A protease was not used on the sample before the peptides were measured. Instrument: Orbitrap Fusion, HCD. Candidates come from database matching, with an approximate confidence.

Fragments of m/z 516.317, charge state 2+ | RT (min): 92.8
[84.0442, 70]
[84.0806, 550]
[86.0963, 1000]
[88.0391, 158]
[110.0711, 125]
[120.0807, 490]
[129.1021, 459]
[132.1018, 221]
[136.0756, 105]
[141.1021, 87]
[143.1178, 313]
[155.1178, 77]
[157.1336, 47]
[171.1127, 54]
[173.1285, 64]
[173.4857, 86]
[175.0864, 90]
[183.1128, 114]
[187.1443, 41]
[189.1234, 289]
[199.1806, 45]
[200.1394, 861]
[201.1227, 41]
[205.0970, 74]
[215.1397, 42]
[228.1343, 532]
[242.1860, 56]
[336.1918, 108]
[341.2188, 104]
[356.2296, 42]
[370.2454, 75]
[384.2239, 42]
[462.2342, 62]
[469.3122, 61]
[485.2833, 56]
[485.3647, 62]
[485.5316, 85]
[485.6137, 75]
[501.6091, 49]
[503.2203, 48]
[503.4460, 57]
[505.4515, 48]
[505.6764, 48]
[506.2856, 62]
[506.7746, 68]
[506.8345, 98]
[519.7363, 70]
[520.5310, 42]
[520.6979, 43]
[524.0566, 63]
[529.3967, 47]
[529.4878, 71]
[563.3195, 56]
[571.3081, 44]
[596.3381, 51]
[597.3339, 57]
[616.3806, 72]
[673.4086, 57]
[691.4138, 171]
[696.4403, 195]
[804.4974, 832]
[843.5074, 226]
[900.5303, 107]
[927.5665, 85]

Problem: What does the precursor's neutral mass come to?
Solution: Subtract 1.00728 from the m/z and multiply the result by 2: 1030.619 Da.

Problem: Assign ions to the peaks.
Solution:
y1 +I: 132.1018
y2 +G: 189.1234
y3 +F: 336.1918
y5 +QV: 563.3195
y6 +K: 691.4138
y7 +L: 804.4974
b2 +NI: 228.1343
b3 +L: 341.2188
b4 +K: 469.3122
b6 +QV: 696.4403
b7 +F: 843.5074
b8 +G: 900.5303
y2-18: 171.1127
a2: 200.1394
internal FG: 205.0970
internal LK: 242.1860
internal KQV: 356.2296
internal LKQ: 370.2454
imm. Q-17: 84.0442
imm. K-17: 84.0806
imm. L/I: 86.0963
imm. F: 120.0807

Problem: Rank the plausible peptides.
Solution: NILKQVFGI (prob. 0.99)

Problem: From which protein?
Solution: Inositol 1,4,5-trisphosphate-gated calcium channel ITPR3 (ITPR3, Q14573), residues 513 to 521.